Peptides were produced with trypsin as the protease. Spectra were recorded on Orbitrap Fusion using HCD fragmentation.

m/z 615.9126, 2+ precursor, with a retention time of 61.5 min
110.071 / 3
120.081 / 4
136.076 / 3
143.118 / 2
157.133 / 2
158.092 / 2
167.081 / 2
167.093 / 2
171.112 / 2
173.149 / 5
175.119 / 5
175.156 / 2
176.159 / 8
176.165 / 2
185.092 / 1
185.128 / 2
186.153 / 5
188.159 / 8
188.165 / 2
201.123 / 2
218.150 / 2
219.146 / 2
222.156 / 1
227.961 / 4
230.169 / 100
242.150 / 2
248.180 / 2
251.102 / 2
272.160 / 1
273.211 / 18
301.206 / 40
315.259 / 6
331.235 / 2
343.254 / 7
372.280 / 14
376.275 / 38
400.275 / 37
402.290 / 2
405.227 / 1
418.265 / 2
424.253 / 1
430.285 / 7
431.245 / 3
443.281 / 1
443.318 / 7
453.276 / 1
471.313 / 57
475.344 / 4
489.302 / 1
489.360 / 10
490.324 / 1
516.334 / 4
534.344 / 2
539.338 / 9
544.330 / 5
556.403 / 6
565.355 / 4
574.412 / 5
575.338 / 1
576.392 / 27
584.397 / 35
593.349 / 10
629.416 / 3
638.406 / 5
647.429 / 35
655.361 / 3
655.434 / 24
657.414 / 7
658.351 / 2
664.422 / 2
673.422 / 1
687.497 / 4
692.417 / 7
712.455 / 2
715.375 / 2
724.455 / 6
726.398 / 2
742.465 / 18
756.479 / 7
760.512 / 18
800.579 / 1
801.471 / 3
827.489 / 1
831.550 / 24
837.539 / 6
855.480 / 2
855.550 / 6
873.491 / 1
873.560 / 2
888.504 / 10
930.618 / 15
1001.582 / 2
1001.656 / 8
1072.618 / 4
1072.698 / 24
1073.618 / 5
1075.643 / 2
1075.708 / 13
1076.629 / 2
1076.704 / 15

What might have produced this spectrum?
{"(+229.16)-AVAIASLK(+229.16)": "99%"}

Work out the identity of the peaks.
internal-VA-CO = 143.118, internal-AI-CO = 157.133, internal-VA = 171.112, internal-AI = 185.128, internal-SL = 201.123, intact tag = 230.169, internal-IAS = 272.160, a1 = 273.211, b1 = 301.206, a2 = 372.280, y1 = 376.275, b2 = 400.275, a3 = 443.318, b3 = 471.313, y2 = 489.360, a4 = 556.403, y3 = 576.392, b4 = 584.397, y4-H2O = 629.416, y4 = 647.429, b5 = 655.434, b6-H2O = 724.455, b6 = 742.465, y5 = 760.512, y6 = 831.550, b7-H2O = 837.539, b7 = 855.550, y7 = 930.618

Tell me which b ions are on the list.
b1, b2, b3, b4, b5, b6 and b7.

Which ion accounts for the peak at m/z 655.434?
m/z 655.434 is assigned as b5, that is, the first 5 residues (AVAIA), charge 1+.

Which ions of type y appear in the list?
y1, y2, y3, y4, y5, y6 and y7.